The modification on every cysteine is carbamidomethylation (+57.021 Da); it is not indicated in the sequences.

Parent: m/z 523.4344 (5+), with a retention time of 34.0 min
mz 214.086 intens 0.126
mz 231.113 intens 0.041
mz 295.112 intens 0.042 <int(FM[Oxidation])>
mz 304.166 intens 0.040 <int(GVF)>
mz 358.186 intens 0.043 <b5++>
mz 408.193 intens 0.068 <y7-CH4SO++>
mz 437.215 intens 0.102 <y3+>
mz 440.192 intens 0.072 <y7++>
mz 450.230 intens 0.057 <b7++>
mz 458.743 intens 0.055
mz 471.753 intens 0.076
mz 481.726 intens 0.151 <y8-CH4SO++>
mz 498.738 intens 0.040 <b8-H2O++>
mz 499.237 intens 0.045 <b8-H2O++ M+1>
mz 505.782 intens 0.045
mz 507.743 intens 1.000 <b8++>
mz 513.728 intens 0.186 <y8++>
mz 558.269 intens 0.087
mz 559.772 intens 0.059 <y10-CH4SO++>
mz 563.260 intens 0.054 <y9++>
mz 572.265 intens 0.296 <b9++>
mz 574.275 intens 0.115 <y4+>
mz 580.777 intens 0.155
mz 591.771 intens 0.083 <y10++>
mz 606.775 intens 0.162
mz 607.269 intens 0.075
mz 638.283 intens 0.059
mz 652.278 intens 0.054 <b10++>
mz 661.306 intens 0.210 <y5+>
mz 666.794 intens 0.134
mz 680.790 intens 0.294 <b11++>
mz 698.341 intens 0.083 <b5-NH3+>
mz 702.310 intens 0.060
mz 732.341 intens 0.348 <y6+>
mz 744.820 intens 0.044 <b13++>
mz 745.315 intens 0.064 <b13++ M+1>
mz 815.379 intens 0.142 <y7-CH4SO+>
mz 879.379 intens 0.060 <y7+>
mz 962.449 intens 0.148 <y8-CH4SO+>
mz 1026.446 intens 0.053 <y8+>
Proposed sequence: LRRECPSDECGAGVFM[Oxidation]ASHFDR
Posterior probability: 99%
Alternatives: none found
Formula: C107H165N35O36S3
Theoretical neutral mass: 2612.1319 Da
Mass error: +1.4 ppm
Share of listed intensity explained: 79%
Cleavages seen: 14 of 21
Protein match: Ubiquitin-ribosomal protein eS31 fusion protein (RPS27A, P62979)
Species: Homo sapiens

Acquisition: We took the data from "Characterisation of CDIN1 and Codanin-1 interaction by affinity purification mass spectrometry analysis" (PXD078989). The specimen is from Homo sapiens. The study asks which proteins interact with endogenous CDIN1, a protein mutated in congenital dyserythropoietic anaemia type I, in an erythroid cell line. It also characterises the CDIN1–Codanin-1 complex as an RNA nuclease. Affinity purification mass spectrometry used HUDEP-2 cells with endogenously 3xFLAG-tagged CDIN1, compared against untagged wild-type cells. Experimental condition: strain: HUDEP-2. The protease here was trypsin. Mass spectrometer: Q Exactive. Fragmentation method: HCD.